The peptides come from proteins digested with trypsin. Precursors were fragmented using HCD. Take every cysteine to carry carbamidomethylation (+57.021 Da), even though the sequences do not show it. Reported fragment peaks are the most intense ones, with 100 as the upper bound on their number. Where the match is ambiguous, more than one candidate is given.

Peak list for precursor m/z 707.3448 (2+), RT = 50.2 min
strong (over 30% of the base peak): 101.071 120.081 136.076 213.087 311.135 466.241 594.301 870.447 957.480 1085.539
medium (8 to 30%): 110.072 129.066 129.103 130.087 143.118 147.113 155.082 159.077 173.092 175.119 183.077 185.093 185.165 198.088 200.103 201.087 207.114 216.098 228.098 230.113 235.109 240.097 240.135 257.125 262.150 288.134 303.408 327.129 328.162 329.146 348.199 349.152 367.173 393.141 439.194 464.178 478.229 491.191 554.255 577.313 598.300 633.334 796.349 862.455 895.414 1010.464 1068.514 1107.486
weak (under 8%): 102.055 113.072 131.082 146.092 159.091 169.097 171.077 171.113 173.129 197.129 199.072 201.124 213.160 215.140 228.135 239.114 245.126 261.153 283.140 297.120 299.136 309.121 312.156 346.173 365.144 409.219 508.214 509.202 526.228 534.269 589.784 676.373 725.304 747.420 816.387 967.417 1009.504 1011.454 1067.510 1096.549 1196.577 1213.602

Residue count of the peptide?
Residue count: 12.

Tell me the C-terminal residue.
The residue is arginine (R).

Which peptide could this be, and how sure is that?
EAQQSYLQGFSR
Posterior probability: 99%

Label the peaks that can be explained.
| m/z | ion |
|---|---|
| 101.071 | Q immonium |
| 102.055 | a1 |
| 120.081 | F immonium |
| 136.076 | Y immonium |
| 173.092 | a2 |
| 175.119 | y1 |
| 183.077 | b2-18 |
| 198.088 | internal QS-18 |
| 200.103 | internal AQ |
| 201.087 | b2 |
| 207.114 | internal FS-28 |
| 216.098 | internal QS |
| 235.109 | internal FS |
| 245.126 | y2-17 |
| 257.125 | internal QQ |
| 262.150 | y2 |
| 311.135 | b3-18 |
| 328.162 | internal AQQ |
| 329.146 | b3 |
| 409.219 | y3 |
| 439.194 | b4-18 |
| 466.241 | y4 |
| 526.228 | b5-18 |
| 534.269 | y9-18^2 |
| 594.301 | y5 |
| 598.300 | y10-18^2 |
| 870.447 | y7 |
| 957.480 | y8 |
| 1068.514 | y9-17 |
| 1085.539 | y9 |
| 1196.577 | y10-17 |
| 1213.602 | y10 |

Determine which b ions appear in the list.
b2 and b3.

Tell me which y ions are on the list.
y1, y2, y3, y4, y5, y7, y8, y9 and y10.